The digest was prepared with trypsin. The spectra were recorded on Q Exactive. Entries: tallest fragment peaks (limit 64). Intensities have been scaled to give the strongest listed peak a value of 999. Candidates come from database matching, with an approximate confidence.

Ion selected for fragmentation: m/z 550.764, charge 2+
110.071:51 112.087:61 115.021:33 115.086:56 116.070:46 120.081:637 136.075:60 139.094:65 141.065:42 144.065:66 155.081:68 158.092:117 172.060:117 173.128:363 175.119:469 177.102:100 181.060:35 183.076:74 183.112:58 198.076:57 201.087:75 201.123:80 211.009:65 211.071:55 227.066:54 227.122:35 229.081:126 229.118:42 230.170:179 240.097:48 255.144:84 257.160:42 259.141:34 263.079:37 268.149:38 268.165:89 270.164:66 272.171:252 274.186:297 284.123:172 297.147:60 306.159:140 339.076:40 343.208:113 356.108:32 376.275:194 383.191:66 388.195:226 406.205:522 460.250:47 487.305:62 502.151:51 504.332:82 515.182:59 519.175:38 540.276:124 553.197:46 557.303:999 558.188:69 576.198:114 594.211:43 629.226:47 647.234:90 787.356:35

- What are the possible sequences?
  [Acetyl]-ASLDDPGEVR
Confidence: firm, 99%
Alternatives: none found

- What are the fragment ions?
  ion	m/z
y1 +R	175.119
y2 +V	274.186
y4 +GE	460.250
y5 +P	557.303
y7 +DD	787.356
b2 +[Acetyl]-AS	201.087
y1-NH3	158.092
y2-NH3	257.160
y5-NH3	540.276
b2-H2O	183.076
internal-PGE	284.123
internal-PGEV	383.191
Imm-R-NH3	112.087

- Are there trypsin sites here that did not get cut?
  None were missed.

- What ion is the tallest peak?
  At m/z 557.303: y5, corresponding to the last 5 residues (PGEVR), charge 1+.